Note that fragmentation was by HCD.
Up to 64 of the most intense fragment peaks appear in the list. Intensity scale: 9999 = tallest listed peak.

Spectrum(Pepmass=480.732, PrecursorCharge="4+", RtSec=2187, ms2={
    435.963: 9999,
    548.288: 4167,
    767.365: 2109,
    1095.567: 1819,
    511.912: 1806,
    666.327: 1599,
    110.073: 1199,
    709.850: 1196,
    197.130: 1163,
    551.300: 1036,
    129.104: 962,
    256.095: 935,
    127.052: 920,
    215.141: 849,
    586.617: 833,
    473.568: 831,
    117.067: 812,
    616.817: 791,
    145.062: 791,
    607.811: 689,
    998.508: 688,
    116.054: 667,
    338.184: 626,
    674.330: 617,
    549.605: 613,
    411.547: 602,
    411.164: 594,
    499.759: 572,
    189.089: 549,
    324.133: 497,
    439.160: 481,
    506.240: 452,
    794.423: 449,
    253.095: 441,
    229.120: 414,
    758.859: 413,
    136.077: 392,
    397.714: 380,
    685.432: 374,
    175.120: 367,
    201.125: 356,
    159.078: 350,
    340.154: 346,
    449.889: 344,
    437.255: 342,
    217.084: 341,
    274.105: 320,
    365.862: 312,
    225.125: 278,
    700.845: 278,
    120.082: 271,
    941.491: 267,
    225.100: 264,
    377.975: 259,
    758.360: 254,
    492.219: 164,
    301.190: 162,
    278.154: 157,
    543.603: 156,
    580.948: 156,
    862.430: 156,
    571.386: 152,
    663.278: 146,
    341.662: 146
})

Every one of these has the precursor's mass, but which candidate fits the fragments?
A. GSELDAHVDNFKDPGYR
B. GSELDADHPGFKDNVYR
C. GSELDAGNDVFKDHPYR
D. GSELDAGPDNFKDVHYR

Answer: B
b and y ion matches: 11 for A, 24 for B, 11 for C and 11 for D.

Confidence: 99%
What each peak is: {"imm. H": 110.073, "a2": 117.067, "imm. F": 120.082, "b2-H2O": 127.052, "imm. Y": 136.077, "b2": 145.062, "y1": 175.120, "SE-CO internal": 189.089, "LD-CO internal": 201.125, "SE internal": 217.084, "DH-CO internal": 225.100, "LD internal": 229.120, "DH internal": 253.095, "b3-H2O": 256.095, "b3": 274.105, "ADH internal": 324.133, "y2": 338.184, "y9(3+)": 365.862, "y6(2+)": 397.714, "y10(3+)": 411.547, "y3": 437.255, "DADH internal": 439.160, "y11(3+)": 449.889, "y12(3+)": 473.568, "y8(2+)": 499.759, "y13(3+)": 511.912, "y9(2+)": 548.288, "y14(3+)": 549.605, "y4": 551.300, "y10-H2O(2+)": 607.811, "y10(2+)": 616.817, "y5": 666.327, "y11(2+)": 674.330, "y12-H2O(2+)": 700.845, "y12(2+)": 709.850, "y13-H2O(2+)": 758.360, "y13-H2O(2+) isotope": 758.859, "y13(2+)": 767.365, "y6": 794.423, "y7": 941.491, "y8": 998.508, "y9": 1095.567}